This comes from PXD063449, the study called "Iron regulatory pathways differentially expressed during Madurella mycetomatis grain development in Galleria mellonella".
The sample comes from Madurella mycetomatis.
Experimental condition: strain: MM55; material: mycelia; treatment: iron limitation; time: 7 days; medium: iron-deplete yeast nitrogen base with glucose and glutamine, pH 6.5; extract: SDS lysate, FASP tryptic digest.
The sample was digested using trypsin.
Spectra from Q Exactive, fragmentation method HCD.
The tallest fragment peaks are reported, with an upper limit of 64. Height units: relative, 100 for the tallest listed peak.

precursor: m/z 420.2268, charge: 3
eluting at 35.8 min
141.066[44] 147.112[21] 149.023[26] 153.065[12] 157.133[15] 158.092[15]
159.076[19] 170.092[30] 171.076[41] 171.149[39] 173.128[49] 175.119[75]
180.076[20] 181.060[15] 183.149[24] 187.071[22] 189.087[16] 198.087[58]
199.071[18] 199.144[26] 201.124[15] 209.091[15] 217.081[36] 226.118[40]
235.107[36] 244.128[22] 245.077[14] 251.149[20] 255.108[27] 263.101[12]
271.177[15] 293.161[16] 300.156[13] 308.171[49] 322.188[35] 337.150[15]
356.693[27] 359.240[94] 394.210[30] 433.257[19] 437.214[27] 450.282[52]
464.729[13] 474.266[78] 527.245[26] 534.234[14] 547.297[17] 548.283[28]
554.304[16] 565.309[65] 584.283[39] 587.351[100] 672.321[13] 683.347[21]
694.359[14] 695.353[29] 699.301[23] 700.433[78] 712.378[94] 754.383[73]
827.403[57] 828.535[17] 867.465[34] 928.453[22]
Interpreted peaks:
m/z 587.351: y5
m/z 359.240: y3
m/z 474.266: y4
m/z 700.433: y6
m/z 175.119: y1
m/z 187.071: b2
m/z 159.076: a2
m/z 828.535: y7
m/z 271.177: y2-NH3
m/z 158.092: y1-NH3
m/z 300.156: internal IDA
m/z 672.321: b6
First choice: ADEDKIIDAIR - confident
PTMs: none | Elemental formula: C53H91N15O20 | Calculated monoisotopic mass: 1257.6565 Da | Mass error: +1.7 ppm | From protein: glycine--tRNA ligase (MMYC01_209174, A0A175VUI8) | Protein's organism: Madurella mycetomatis | Measured neutral mass: 1257.659 Da